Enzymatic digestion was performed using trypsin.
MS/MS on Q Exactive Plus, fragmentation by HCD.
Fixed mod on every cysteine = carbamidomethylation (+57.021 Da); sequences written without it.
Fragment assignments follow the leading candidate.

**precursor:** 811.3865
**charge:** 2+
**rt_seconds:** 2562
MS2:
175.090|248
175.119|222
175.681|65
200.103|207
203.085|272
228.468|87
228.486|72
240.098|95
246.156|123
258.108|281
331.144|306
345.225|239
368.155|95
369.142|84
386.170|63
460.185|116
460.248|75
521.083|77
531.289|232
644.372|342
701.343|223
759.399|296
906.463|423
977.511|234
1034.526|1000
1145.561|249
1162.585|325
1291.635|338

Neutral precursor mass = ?
1620.758 Da = 2 × (m/z − 1.00728).

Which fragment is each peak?
175.09  a2
175.12  y1
200.10  internal-AQ
203.09  b2
240.10  internal-QE-H2O
246.16  y2
258.11  internal-QE
331.14  b3
345.23  y3
368.16  internal-QEQ-H2O
386.17  internal-QEQ
460.19  b4
460.25  y4
531.29  y5
644.37  y6
701.34  y13-H2O²⁺
759.40  y7
906.46  y8
977.51  y9
1034.53  y10
1145.56  y11-NH3
1162.59  y11
1291.64  y12

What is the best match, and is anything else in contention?
MAQEQGAFDIADVAR [firm]